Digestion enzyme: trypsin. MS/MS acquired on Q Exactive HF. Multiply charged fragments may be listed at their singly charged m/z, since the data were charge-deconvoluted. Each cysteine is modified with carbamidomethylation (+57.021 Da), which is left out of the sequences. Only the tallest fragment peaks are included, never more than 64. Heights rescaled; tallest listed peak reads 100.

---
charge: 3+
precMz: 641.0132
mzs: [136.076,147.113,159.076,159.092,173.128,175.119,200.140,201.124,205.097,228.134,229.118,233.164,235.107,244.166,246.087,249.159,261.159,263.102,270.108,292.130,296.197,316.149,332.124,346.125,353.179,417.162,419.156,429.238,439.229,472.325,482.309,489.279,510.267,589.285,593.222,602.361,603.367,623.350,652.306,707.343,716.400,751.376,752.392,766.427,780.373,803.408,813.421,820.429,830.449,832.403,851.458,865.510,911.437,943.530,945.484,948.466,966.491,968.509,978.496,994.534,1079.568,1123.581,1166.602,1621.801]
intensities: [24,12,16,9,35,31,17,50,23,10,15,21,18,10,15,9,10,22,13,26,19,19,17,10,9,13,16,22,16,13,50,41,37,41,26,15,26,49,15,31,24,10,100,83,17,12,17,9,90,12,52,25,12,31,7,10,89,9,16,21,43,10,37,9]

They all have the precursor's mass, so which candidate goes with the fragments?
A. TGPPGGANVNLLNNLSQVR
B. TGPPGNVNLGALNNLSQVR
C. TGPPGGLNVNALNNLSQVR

A, namely TGPPGGANVNLLNNLSQVR. Matched b and y ions per candidate: 11 for A, 9 for B and 9 for C.

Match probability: 0.99
Annotated peaks: 175.119 y_1, 489.279 y_4, 602.361 y_5, 716.400 y_6, 830.449 y_7, 943.530 y_8, 159.076 b_2, 353.179 b_4, 652.306 b_8, 751.376 b_9, 978.496 b_11, 813.421 y_7-17, 228.134 a_3